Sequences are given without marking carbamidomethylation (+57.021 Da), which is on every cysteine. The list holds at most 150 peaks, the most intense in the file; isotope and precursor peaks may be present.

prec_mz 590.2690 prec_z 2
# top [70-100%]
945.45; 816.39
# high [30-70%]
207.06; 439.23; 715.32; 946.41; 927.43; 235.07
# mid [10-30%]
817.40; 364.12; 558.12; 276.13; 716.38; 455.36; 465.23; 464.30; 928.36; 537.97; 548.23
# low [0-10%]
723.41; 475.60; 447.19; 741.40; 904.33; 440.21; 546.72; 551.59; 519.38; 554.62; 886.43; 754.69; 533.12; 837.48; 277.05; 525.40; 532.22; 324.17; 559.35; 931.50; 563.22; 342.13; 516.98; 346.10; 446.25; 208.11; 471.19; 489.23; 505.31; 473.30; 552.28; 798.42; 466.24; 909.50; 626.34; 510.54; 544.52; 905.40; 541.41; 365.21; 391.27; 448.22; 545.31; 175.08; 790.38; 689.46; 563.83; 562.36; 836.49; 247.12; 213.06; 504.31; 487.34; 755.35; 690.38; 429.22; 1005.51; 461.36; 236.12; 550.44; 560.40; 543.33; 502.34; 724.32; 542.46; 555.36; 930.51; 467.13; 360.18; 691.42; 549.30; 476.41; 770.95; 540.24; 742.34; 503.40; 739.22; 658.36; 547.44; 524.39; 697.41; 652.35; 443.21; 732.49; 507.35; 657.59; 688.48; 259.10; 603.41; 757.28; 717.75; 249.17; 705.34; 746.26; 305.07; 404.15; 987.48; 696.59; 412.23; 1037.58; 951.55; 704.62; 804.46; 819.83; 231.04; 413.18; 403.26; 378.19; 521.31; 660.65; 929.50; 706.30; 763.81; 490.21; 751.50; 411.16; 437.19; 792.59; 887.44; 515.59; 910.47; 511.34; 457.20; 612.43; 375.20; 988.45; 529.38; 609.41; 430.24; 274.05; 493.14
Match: SFETEFYTR
Certainty: 99%
Other possibilities: none
Modifications: none
Molecular formula: C54H74N12O18
Calculated mass: 1178.5244 Da
Matched intensity: 57%
Cleavages seen: 6 of 8
Protein match: Myo-inositol catabolism (iolD, Q601Q2)
Protein's organism: Mesomycoplasma hyopneumoniae
Precursor neutral mass: 1178.523 Da
Order not fixed by the main ion series: S1-F2, E5-F6
Fragment assignments: y1 +R 175.08, y2 +T 276.13, y3 +Y 439.23, y5 +EF 715.32, y6 +T 816.39, y7 +E 945.45, b2 +SF 235.07, b3 +E 364.12, b4 +T 465.23, b6 +EF 741.40, b7 +Y 904.33, b8 +T 1005.51, y2-NH3 259.10, y6-H2O 798.42, y7-H2O^2 464.30, y8-H2O^2 537.97, b3-H2O 346.10, b4-H2O 447.19, b6-H2O 723.41, a2 207.06, b3 M+1 365.21, y3 M+1 440.21, b4-H2O M+1 448.22, b4 M+1 466.24, y5 M+1 716.38, b6-H2O M+1 724.32, b6 M+1 742.34, y6 M+1 817.40, b7 M+1 905.40, y7 M+1 946.41

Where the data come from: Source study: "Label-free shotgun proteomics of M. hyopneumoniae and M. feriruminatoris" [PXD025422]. The study covers Mesomycoplasma hyopneumoniae 232 and Mycoplasma feriruminatoris. Conditions of this sample: strain: 232; material: cells; medium: Hayflick medium without glucose with 0.5% sodium pyruvate; time: 48 h growth. The proteins were cleaved with trypsin. Fragmentation was carried out by CID, with LTQ Orbitrap Velos as the instrument. Fragments were measured at unit resolution, so match them within 0.5 m/z.